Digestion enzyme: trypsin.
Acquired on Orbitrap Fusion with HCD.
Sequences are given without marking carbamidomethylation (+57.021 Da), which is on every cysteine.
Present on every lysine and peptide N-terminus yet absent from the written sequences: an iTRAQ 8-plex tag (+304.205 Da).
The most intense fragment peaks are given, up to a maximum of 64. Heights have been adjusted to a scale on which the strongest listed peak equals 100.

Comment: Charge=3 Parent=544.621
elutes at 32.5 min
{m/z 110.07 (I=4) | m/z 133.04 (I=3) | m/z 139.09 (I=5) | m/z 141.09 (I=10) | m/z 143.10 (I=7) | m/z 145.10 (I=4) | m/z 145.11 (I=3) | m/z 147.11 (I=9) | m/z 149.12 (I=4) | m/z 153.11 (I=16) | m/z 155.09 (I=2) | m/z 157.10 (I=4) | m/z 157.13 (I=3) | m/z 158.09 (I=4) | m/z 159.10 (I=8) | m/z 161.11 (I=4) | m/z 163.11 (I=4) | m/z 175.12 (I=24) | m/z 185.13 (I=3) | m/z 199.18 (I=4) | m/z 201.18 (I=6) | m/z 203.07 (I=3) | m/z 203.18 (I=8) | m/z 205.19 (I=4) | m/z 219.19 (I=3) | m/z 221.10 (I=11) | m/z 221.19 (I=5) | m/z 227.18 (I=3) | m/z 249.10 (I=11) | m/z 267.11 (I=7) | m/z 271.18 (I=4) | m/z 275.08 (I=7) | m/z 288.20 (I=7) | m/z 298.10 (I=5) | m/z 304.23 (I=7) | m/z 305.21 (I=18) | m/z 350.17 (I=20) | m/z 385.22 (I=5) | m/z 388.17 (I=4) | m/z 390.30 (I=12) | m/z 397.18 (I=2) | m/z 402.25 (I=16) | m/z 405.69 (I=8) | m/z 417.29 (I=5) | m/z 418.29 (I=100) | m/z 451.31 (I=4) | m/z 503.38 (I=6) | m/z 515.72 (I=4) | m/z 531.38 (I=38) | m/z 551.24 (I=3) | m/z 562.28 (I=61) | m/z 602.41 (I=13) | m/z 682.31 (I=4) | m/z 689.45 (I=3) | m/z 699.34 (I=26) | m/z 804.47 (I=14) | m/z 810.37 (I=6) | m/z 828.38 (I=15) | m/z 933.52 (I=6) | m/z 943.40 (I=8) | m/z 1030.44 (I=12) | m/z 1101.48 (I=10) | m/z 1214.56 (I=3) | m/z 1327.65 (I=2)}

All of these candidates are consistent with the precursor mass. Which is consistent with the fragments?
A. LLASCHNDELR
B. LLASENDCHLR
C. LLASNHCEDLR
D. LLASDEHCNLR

D = LLASDEHCNLR. The b and y ion matches total 12 for A, 12 for B, 12 for C and 18 for D.

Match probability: 99%
Peak identities: 562.28 y4, 531.38 b2, 699.34 y5, 175.12 y1, 350.17 y5++, 402.25 y3, 828.38 y6, 804.47 b5, 602.41 b3, 1030.44 y8, 249.10 internal EH-H2O, 1101.48 y9, 405.69 y6-H2O++, 943.40 y7, 275.08 internal CN, 288.20 y2, 267.11 internal EH, 933.52 b6, 503.38 a2, 810.37 y6-H2O, 298.10 internal HC, 385.22 y3-NH3, 158.09 y1-NH3, 682.31 y5-NH3, 271.18 y2-NH3, 388.17 internal CNL, 515.72 y8++, 110.07 H immonium, 1214.56 y10, 203.07 internal SD, 133.04 C(cam) immonium, 185.13 internal LA, 157.13 internal LA-CO, 689.45 b4, 551.24 y9++